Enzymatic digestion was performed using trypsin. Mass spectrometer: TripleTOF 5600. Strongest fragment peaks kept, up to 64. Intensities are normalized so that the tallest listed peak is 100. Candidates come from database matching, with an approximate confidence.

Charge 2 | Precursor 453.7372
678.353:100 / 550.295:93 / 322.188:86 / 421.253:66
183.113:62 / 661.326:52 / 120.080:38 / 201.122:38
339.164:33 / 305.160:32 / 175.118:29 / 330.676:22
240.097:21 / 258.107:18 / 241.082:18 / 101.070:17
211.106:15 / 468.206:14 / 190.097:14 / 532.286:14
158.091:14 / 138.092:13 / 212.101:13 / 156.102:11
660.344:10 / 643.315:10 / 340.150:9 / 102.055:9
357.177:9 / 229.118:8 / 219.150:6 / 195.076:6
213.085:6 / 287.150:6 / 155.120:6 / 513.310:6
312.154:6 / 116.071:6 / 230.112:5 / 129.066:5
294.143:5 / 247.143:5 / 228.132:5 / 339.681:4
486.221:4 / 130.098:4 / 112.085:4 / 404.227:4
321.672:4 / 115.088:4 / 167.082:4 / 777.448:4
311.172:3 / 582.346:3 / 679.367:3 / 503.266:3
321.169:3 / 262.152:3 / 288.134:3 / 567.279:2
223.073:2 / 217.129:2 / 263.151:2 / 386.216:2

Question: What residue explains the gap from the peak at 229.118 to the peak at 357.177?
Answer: The residue matching the gap of 128.059 is glutamine (Q), residue mass 128.059.

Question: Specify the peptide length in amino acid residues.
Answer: Peptide length = 7 residues.

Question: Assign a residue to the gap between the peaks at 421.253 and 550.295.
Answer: The observed gap, 129.042, agrees with the residue mass of glutamate (E), 129.043.

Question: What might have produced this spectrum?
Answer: EVQEVFR
ID confidence: 99%

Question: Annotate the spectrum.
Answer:
  175.118 y1
  322.188 y2
  421.253 y3
  550.295 y4
  678.353 y5
  339.681 y5(2+)
  229.118 b2
  357.177 b3
  486.221 b4
  158.091 y1-NH3
  305.160 y2-NH3
  404.227 y3-NH3
  532.286 y4-H2O
  660.344 y5-H2O
  661.326 y5-NH3
  330.676 y5-H2O(2+)
  211.106 b2-H2O
  339.164 b3-H2O
  340.150 b3-NH3
  468.206 b4-H2O
  567.279 b5-H2O
  102.055 a1
  201.122 a2
  219.150 int(VF-CO)
  228.132 int(VQ)
  230.112 int(QE-CO)
  240.097 int(QE-H2O)
  247.143 int(VF)
  258.107 int(QE)
  101.070 Imm-Q
  112.085 Imm-R-NH3
  120.080 Imm-F

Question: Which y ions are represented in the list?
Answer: y1, y2, y3, y4 and y5.